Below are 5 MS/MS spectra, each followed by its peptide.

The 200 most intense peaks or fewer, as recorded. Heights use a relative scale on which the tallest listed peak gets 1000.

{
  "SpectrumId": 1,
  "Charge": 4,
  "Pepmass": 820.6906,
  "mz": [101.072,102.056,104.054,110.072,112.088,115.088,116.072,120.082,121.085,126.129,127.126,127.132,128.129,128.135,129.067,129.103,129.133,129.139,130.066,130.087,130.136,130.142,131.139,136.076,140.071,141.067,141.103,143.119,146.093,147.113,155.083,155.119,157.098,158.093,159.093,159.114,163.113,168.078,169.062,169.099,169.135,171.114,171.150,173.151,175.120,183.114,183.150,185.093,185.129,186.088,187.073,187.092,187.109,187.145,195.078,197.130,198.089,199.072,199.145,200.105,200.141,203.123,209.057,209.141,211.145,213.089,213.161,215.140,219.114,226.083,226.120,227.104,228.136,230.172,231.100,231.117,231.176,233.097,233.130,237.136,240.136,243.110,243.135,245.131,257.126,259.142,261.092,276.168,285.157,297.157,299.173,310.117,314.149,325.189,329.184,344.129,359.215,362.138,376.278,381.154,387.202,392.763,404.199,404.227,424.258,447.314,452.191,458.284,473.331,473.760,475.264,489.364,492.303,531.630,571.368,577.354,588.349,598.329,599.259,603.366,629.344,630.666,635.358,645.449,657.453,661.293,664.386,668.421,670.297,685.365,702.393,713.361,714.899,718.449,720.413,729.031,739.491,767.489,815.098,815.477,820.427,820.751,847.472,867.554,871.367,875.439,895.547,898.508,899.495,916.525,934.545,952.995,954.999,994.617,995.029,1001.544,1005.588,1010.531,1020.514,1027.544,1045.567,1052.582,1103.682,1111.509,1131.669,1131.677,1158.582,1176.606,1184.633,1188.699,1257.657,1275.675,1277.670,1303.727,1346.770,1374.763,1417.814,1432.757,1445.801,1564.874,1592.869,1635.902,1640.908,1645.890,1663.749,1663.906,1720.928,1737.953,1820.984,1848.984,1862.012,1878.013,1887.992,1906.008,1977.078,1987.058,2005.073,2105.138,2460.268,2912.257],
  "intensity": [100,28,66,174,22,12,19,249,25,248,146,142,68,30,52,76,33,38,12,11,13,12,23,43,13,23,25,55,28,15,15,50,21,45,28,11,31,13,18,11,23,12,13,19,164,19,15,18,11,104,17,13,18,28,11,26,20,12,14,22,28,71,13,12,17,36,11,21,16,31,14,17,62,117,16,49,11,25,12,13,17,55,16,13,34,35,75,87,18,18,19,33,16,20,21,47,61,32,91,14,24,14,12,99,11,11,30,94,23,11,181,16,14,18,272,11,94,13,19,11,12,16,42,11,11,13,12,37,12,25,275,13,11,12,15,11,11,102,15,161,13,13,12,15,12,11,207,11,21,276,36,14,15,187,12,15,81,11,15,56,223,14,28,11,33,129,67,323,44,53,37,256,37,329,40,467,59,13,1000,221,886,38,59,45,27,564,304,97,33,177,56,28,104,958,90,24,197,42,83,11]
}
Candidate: [TMT6plex]-EVLPVQVHGDAAFAGQGVVMETLNLAQTR - very strong
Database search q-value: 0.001
Annotated peaks: 175.120 [y1]; 276.168 [y2]; 404.227 [y3]; 475.264 [y4]; 588.349 [y5]; 702.393 [y6]; 815.477 [y7]; 916.525 [y8]; 1045.567 [y9]; 1176.606 [y10]; 1275.675 [y11]; 359.215 [b1]; 458.284 [b2]; 571.368 [b3]; 668.421 [b4]; 767.489 [b5]; 895.547 [b6]; 994.617 [b7]; 1131.669 [b8]; 1188.699 [b9]; 1303.727 [b10]; 1374.763 [b11]; 1445.801 [b12]; 1592.869 [b13]; 1663.906 [b14]; 1720.928 [b15]; 1848.984 [b16]; 1906.008 [b17]; 2005.073 [b18]; 1052.582 [b19++]; 158.093 [y1-NH3]; 259.142 [y2-NH3]; 387.202 [y3-NH3]; 685.365 [y6-NH3]; 898.508 [y8-H2O]; 899.495 [y8-NH3]; 1257.657 [y11-H2O]; 1645.890 [b14-H2O]; 1887.992 [b17-H2O]; 1987.058 [b18-H2O]; 739.491 [a5]; 867.554 [a6]; 1103.682 [a8]; 1346.770 [a11]; 1417.814 [a12]; 1564.874 [a13]; 1635.902 [a14]; 1820.984 [a16]; 1878.013 [a17]; 1977.078 [a18]; 129.067 [int. AG]; 129.103 [int. GV-CO]; 157.098 [int. GV]; 169.135 [int. PV-CO]; 171.150 [int. VV-CO]; 183.150 [int. LP-CO]; 185.129 [int. LA]; 186.088 [int. GQ]; 187.073 [int. DA]; 187.145 [int. TL-CO]; 197.130 [int. PV]; 199.145 [int. VV]; 200.105 [int. AQ]; 200.141 [int. VQ-CO]; 203.123 [int. VM-CO]; 209.141 [int. VH-CO]; 211.145 [int. LP]; 213.089 [int. ET-H2O]; 213.161 [int. VL]; 215.140 [int. TL]; 219.114 [int. AF]; 228.136 [int. VQ]; 231.100 [int. ET]; 231.117 [int. VM]; 233.097 [int. ME-CO]; 237.136 [int. VH]; 243.110 [int. GQG]; 257.126 [int. AGQ]; 261.092 [int. ME]; 285.157 [int. QGV]; 299.173 [int. NLA]; 310.117 [int. HGD]; 314.149 [int. AGQG]; 325.189 [int. PVQ]; 329.184 [int. TLN]; 344.129 [int. MET-H2O]; 362.138 [int. MET]; 381.154 [int. HGDA]; 424.258 [int. PVQV]; 101.072 [imm Q]; 102.056 [imm E]; 104.054 [imm M]; 110.072 [imm H]; 112.088 [imm R-NH3]; 120.082 [imm F]; 230.172 [tag ion]; 126.129 [reporter]; 127.126 [reporter]; 127.132 [reporter]; 128.129 [reporter]; 128.135 [reporter]; 129.133 [reporter]; 129.139 [reporter]; 130.136 [reporter]; 130.142 [reporter]; 131.139 [reporter]; 121.085 [imm F isotope]; 187.092 [int. GQ isotope]; 231.176 [tag ion isotope]

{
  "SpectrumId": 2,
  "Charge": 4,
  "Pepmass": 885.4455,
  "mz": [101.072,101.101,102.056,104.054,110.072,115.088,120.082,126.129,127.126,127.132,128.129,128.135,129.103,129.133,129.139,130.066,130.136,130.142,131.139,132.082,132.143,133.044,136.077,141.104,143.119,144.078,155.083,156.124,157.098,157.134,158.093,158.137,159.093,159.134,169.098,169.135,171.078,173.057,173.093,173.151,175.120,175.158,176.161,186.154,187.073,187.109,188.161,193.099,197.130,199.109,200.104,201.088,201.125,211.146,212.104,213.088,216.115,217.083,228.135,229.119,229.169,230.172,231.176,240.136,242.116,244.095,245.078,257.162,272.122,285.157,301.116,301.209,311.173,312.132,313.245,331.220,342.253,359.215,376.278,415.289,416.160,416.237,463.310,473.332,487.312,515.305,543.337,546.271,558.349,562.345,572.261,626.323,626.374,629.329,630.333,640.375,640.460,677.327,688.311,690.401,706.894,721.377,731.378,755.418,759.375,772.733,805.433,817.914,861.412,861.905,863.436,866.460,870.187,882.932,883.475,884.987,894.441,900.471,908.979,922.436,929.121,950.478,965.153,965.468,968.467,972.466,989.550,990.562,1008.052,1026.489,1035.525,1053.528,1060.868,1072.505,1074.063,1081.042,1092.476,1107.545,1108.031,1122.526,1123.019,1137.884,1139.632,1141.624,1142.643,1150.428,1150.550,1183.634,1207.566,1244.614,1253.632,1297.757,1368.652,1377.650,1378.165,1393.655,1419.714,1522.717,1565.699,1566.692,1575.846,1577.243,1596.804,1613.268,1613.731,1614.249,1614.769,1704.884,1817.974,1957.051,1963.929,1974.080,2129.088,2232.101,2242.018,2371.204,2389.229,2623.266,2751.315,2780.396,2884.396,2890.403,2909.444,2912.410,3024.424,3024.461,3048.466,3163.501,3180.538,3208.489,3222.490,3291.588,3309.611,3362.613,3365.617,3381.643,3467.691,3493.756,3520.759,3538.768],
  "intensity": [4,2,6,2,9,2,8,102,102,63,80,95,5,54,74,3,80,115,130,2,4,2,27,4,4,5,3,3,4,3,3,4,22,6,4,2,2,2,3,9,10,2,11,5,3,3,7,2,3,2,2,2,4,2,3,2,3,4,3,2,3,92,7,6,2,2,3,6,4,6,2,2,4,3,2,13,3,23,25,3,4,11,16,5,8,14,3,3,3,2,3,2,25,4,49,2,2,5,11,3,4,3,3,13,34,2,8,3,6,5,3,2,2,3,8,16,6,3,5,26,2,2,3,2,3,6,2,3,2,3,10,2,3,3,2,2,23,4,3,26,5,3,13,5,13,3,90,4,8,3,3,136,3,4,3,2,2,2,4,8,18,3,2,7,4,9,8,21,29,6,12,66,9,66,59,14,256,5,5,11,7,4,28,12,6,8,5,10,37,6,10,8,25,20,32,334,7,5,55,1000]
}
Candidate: [TMT6plex]-EGVDEYIDGWGDRIEYDGK[TMT6plex]QEYSK[TMT6plex] - very strong
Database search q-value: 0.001
Annotated peaks: 376.278 [y1]; 463.310 [y2]; 626.374 [y3]; 755.418 [y4]; 883.475 [y5]; 1297.757 [y7]; 706.894 [y8++]; 1575.846 [y9]; 1704.884 [y10]; 1817.974 [y11]; 1974.080 [y12]; 2389.229 [y16]; 2780.396 [y19]; 2909.444 [y20]; 3024.461 [y21]; 3180.538 [y23]; 1060.868 [y23+++]; 359.215 [b1]; 416.237 [b2]; 515.305 [b3]; 630.333 [b4]; 759.375 [b5]; 922.436 [b6]; 1035.525 [b7]; 1150.550 [b8]; 1207.566 [b9]; 1393.655 [b10]; 1565.699 [b12]; 861.412 [b13++]; 1963.929 [b15]; 2242.018 [b17]; 3163.501 [b23]; 640.375 [y7-H2O++]; 1957.051 [y12-NH3]; 2129.088 [y14-NH3]; 2371.204 [y16-H2O]; 331.220 [a1]; 487.312 [a3]; 731.378 [a5]; 894.441 [a6]; 3538.768 [p]; 416.160 [int. DGWG]; 101.072 [imm Q]; 102.056 [imm E]; 136.077 [imm Y]; 159.093 [imm W]; 230.172 [tag ion]; 126.129 [reporter]; 127.126 [reporter]; 127.132 [reporter]; 128.129 [reporter]; 128.135 [reporter]; 129.133 [reporter]; 129.139 [reporter]; 130.136 [reporter]; 130.142 [reporter]; 131.139 [reporter]; 132.143 [reporter isotope]; 231.176 [tag ion isotope]; 1566.692 [b12 isotope]

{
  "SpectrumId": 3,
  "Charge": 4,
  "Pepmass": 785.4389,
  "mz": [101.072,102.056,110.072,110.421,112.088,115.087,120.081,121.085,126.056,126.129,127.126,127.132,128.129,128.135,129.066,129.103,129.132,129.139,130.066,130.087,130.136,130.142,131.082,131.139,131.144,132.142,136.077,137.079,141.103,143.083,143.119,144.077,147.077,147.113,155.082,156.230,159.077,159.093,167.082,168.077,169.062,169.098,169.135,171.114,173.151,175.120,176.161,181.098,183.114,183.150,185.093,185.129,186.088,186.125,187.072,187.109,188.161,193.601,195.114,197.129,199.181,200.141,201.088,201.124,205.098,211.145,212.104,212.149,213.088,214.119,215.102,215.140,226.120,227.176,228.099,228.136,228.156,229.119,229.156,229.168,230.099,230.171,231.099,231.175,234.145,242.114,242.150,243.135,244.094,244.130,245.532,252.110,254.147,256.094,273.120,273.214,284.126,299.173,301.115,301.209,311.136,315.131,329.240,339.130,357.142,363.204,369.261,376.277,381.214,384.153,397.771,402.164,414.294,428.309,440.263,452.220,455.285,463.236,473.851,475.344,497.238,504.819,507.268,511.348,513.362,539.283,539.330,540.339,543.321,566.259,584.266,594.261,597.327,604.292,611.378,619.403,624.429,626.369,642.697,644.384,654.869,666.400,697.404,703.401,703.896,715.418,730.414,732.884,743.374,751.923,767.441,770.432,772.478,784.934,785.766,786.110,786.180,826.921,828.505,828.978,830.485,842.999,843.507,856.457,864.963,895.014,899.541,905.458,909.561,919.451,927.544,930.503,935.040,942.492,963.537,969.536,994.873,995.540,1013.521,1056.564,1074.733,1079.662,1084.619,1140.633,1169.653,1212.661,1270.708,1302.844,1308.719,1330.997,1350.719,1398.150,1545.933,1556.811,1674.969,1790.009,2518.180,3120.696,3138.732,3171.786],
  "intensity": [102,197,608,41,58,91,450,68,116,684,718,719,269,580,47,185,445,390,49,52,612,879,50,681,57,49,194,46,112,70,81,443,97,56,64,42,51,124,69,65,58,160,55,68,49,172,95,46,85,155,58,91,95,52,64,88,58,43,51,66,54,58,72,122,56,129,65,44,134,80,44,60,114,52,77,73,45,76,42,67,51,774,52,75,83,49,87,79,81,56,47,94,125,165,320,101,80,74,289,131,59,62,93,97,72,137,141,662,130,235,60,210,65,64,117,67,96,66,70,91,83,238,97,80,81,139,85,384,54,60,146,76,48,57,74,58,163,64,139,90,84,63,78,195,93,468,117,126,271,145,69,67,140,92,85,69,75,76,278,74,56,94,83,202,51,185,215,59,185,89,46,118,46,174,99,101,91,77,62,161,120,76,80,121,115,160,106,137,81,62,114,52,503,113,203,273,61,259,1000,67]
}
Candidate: [TMT6plex]-VVESAIANAEHNEGADIDELK[TMT6plex]VK[TMT6plex] - very strong
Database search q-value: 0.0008
Annotated peaks: 376.277 [y1]; 475.344 [y2]; 1074.733 [y5]; 1302.844 [y7]; 1545.933 [y10]; 1674.969 [y11]; 895.014 [y12++]; 963.537 [y13++]; 642.697 [y13+++]; 1212.661 [y18++]; 329.240 [b1]; 428.309 [b2]; 644.384 [b4]; 715.418 [b5]; 828.505 [b6]; 899.541 [b7]; 1084.619 [b9]; 1350.719 [b11]; 732.884 [b12++]; 828.978 [y11-H2O++]; 626.369 [b4-H2O]; 697.404 [b5-H2O]; 3138.732 [p]; 244.094 [int. GAD]; 299.173 [int. IAN]; 301.115 [int. NEG]; 315.131 [int. NAE]; 102.056 [imm E]; 110.072 [imm H]; 230.171 [tag ion]; 126.129 [reporter]; 127.126 [reporter]; 127.132 [reporter]; 128.129 [reporter]; 128.135 [reporter]; 129.132 [reporter]; 129.139 [reporter]; 130.136 [reporter]; 130.142 [reporter]; 131.139 [reporter]; 131.144 [reporter]; 132.142 [reporter isotope]; 231.175 [tag ion isotope]

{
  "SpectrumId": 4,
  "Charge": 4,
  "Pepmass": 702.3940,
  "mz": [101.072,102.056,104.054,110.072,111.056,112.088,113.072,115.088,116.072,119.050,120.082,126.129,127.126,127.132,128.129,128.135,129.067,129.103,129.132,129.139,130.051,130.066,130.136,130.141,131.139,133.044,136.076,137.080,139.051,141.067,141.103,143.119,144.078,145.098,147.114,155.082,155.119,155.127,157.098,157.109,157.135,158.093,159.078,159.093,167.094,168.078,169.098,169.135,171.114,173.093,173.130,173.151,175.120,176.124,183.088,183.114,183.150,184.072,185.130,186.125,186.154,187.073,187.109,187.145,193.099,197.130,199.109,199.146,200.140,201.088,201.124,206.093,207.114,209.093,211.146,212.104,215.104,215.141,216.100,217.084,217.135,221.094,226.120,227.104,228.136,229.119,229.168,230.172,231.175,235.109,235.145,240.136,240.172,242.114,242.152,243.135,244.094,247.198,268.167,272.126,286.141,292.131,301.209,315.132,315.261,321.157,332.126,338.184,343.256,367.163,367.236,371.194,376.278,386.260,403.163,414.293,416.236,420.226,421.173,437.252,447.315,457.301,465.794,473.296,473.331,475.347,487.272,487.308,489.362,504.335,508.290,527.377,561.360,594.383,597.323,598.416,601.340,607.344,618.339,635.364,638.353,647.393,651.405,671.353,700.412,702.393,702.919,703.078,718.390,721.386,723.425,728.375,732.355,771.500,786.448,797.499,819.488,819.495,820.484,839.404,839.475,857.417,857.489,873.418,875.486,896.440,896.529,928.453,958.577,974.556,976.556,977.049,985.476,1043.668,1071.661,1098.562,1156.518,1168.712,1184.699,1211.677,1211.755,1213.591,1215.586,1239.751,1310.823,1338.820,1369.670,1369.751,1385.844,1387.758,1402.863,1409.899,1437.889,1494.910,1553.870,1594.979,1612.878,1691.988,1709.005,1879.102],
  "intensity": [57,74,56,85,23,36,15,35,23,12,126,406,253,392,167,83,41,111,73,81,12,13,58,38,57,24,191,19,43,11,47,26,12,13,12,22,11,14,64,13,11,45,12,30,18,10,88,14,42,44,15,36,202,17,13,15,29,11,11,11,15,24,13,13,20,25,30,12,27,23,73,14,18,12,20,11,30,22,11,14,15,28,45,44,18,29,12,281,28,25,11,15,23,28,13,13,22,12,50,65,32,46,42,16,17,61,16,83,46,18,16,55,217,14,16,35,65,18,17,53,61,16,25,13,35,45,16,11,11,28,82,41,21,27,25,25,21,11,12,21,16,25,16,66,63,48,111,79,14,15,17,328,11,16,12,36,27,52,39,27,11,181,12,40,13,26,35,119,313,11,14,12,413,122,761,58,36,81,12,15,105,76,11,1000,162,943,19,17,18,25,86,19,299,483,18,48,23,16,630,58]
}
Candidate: [TMT6plex]-ADANK[TMT6plex]LPAVVGVDLGAEGYAVYR - very strong
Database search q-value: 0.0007
Annotated peaks: 175.120 [y1]; 338.184 [y2]; 437.252 [y3]; 508.290 [y4]; 671.353 [y5]; 728.375 [y6]; 857.417 [y7]; 928.453 [y8]; 985.476 [y9]; 1098.562 [y10]; 1213.591 [y11]; 1369.670 [y13]; 301.209 [b1]; 416.236 [b2]; 487.272 [b3]; 958.577 [b5]; 1071.661 [b6]; 1168.712 [b7]; 1239.751 [b8]; 1338.820 [b9]; 1437.889 [b10]; 1494.910 [b11]; 797.499 [b12++]; 1709.005 [b13]; 1879.102 [b15]; 157.109 [y1-H2O]; 158.093 [y1-NH3]; 321.157 [y2-NH3]; 420.226 [y3-NH3]; 839.404 [y7-H2O]; 1691.988 [b13-NH3]; 1043.668 [a6]; 1211.755 [a8]; 1310.823 [a9]; 1409.899 [a10]; 702.393 [p++++]; 101.072 [int. GA-CO]; 129.067 [int. GA]; 129.103 [int. VG-CO]; 141.103 [int. PA-CO]; 143.119 [int. AV-CO]; 157.098 [int. VG]; 159.078 [int. DA-CO]; 169.098 [int. PA]; 171.114 [int. AV]; 173.093 [int. AE-CO]; 183.150 [int. LP-CO]; 187.073 [int. DA]; 187.109 [int. VD-CO]; 193.099 [int. GY-CO]; 199.146 [int. VV]; 201.088 [int. AE]; 201.124 [int. DL-CO]; 207.114 [int. YA-CO]; 211.146 [int. LP]; 215.104 [int. VD]; 221.094 [int. GY]; 229.119 [int. DL]; 235.109 [int. YA]; 242.152 [int. LGA]; 268.167 [int. PAV]; 272.126 [int. GVD]; 286.141 [int. DLG]; 292.131 [int. GYA]; 315.132 [int. GAEG]; 367.236 [int. PAVV]; 371.194 [int. VGVD]; 421.173 [int. AEGY]; 102.056 [imm E]; 112.088 [imm R-NH3]; 136.076 [imm Y]; 230.172 [tag ion]; 126.129 [reporter]; 127.126 [reporter]; 127.132 [reporter]; 128.129 [reporter]; 128.135 [reporter]; 129.132 [reporter]; 129.139 [reporter]; 130.136 [reporter]; 130.141 [reporter]; 131.139 [reporter]; 137.080 [imm Y isotope]; 176.124 [y1 isotope]; 231.175 [tag ion isotope]

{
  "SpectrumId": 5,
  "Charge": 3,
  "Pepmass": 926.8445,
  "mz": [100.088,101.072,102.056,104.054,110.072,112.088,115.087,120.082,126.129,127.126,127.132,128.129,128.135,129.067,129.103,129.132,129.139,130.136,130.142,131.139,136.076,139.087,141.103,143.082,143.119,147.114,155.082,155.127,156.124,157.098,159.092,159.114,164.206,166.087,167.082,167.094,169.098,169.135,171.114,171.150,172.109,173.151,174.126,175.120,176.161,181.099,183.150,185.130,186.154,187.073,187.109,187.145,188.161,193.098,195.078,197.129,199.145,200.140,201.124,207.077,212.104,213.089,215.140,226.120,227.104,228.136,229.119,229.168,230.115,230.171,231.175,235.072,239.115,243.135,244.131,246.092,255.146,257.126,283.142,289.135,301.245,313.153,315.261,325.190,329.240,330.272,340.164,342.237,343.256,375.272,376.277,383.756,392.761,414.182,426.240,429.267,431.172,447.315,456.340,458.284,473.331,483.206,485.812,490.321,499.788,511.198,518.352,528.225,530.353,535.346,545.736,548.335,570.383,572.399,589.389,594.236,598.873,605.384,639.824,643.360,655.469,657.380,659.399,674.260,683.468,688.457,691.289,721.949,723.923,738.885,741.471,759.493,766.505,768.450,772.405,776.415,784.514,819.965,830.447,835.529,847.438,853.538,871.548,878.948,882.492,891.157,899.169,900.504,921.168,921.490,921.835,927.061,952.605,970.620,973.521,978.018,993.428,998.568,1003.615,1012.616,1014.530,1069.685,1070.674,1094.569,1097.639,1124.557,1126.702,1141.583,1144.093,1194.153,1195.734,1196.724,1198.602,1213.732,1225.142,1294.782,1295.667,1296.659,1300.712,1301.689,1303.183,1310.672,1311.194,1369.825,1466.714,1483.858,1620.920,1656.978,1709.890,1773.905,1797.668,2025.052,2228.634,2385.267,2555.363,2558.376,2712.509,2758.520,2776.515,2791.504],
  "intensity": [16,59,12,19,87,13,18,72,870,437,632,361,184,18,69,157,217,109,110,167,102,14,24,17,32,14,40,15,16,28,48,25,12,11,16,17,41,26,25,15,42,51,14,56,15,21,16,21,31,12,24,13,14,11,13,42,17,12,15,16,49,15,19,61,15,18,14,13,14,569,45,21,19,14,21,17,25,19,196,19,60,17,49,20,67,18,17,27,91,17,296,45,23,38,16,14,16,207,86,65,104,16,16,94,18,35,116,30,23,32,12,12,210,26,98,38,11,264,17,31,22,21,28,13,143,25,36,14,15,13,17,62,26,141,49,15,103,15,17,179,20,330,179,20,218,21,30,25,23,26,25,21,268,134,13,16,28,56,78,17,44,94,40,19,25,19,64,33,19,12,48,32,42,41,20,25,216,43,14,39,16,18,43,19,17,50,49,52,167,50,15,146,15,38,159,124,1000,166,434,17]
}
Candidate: [TMT6plex]-IINITSVVGSVGNPGQMNYSAAK[TMT6plex] - very strong
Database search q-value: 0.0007
Annotated peaks: 376.277 [y1]; 447.315 [y2]; 518.352 [y3]; 605.384 [y4]; 768.450 [y5]; 882.492 [y6]; 1141.583 [y8]; 1198.602 [y9]; 1295.667 [y10]; 343.256 [b1]; 456.340 [b2]; 570.383 [b3]; 683.468 [b4]; 784.514 [b5]; 871.548 [b6]; 970.620 [b7]; 1069.685 [b8]; 1126.702 [b9]; 1213.732 [b10]; 1369.825 [b12]; 1124.557 [y8-NH3]; 639.824 [y10-NH3++]; 766.505 [b5-H2O]; 853.538 [b6-H2O]; 952.605 [b7-H2O]; 1195.734 [b10-H2O]; 1620.920 [b15-NH3]; 2385.267 [b22-H2O]; 315.261 [a1]; 655.469 [a4]; 921.168 [p-NH3+++]; 212.104 [int. SAA-H2O]; 226.120 [int. VGS-H2O]; 230.115 [int. SAA]; 244.131 [int. VGS]; 283.142 [int. PGQ]; 414.182 [int. PGQM]; 431.172 [int. GQMN]; 528.225 [int. PGQMN]; 691.289 [int. PGQMNY]; 101.072 [imm Q]; 104.054 [imm M]; 136.076 [imm Y]; 230.171 [tag ion]; 126.129 [reporter]; 127.126 [reporter]; 127.132 [reporter]; 128.129 [reporter]; 128.135 [reporter]; 129.132 [reporter]; 129.139 [reporter]; 130.136 [reporter]; 130.142 [reporter]; 131.139 [reporter]; 231.175 [tag ion isotope]; 1296.659 [y10 isotope]

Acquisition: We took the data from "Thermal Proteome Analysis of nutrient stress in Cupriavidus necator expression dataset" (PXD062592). The sample comes from Cupriavidus necator H16. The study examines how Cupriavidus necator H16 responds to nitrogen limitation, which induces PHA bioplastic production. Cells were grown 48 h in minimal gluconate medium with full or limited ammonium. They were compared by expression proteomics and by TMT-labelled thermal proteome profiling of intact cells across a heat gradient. Cleavage enzyme: trypsin. The instrument in this experiment was Q Exactive. Fragment m/z values are singly charged equivalents where a charge could be assigned, and as recorded otherwise.